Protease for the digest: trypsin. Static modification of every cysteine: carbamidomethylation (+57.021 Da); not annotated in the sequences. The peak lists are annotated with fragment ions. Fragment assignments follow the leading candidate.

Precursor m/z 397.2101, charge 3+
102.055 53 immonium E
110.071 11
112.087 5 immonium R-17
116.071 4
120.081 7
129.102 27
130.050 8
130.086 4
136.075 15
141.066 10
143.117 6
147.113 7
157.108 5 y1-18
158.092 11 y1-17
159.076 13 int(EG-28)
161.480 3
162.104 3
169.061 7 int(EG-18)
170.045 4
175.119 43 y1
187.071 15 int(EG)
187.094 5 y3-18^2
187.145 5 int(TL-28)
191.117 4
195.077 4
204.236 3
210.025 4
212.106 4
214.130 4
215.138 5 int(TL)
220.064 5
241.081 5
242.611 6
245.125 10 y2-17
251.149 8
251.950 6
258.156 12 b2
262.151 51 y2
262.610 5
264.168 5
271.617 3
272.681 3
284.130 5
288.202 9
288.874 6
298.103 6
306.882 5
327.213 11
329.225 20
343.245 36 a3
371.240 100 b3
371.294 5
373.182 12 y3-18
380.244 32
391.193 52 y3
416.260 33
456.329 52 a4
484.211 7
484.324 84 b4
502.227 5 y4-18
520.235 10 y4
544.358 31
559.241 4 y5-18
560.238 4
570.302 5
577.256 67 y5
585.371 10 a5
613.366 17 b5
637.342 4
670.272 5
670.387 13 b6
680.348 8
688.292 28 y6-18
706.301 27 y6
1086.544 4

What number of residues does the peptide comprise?
Length: 10 residues.

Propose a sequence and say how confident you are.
{"RTLLEGEESR": "99%"}

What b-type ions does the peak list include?
b2, b3, b4, b5 and b6.